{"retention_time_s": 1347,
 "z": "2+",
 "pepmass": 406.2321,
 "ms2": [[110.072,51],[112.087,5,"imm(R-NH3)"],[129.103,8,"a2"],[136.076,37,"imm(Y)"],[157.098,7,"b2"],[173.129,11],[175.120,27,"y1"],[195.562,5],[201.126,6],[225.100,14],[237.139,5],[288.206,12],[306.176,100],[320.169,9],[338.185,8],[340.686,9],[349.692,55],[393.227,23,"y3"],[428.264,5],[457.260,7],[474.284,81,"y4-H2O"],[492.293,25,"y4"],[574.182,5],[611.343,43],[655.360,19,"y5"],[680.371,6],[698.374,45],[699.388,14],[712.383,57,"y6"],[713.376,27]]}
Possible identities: {"VGYVFAR": 0.90}
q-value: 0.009; Source protein: asparagine synthase (glutamine-hydrolyzing) (asnB, A0A4P6HH42); Order not shown by the fragments: F5-A6

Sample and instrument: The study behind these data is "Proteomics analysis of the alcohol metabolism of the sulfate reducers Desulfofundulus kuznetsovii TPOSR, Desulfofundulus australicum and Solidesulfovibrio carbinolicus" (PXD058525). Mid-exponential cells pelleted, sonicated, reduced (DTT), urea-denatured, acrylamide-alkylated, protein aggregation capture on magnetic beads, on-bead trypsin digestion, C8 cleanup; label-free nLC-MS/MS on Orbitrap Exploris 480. Sample conditions: material: cells; genotype: wild type; treatment: electron donor: methanol; dose: 20 mM; medium: sulfate basal medium with cobalt and vitamin B12; time: mid-exponential phase. The protein sample was treated with trypsin for digestion. Which instrument and fragmentation? Orbitrap Exploris 480 and HCD.